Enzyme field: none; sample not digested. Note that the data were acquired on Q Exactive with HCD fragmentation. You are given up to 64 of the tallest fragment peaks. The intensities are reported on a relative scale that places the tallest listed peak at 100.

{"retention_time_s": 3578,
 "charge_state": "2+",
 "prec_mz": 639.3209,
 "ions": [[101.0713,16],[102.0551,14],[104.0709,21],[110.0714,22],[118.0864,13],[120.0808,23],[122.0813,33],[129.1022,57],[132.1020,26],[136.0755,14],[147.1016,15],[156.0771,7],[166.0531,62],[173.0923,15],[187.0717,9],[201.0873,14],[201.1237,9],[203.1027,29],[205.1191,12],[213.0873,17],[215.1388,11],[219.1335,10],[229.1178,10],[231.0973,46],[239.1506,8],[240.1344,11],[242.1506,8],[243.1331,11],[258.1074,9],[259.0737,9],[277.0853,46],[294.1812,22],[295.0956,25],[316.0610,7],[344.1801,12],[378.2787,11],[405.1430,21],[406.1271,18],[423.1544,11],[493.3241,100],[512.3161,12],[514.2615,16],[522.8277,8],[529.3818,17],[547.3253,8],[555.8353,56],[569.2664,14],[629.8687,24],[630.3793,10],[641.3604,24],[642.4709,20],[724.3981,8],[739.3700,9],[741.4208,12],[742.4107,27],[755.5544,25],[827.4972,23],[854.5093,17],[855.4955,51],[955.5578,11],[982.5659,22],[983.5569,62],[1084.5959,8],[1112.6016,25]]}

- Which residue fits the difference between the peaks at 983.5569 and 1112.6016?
  They sit 129.0447 apart, and that matches glutamate (E) (residue mass 129.0426).

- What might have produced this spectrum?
  RELIETIQEM(ox), 0.90

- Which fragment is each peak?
  101.0713 = immonium Q; 102.0551 = immonium E; 166.0531 = y1; 231.0973 = y2-CH4SO; 277.0853 = y2-H2O; 295.0956 = y2; 344.1801 = internal IET; 405.1430 = y3-H2O; 406.1271 = y3-NH3; 423.1544 = y3; 512.3161 = b4; 641.3604 = b5; 724.3981 = b6-H2O; 742.4107 = b6; 827.4972 = a7; 855.4955 = b7; 955.5578 = a8; 983.5569 = b8; 1084.5959 = a9; 1112.6016 = b9

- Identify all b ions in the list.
  b4, b5, b6, b7, b8 and b9.

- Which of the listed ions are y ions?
  y1, y2 and y3.

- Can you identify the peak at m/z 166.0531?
  The m/z 166.0531 peak is y1, meaning the last residue (M), charge 1+.

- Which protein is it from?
  Uncharacterized protein C20orf96 (C20orf96, Q9NUD7), residues 127 to 136.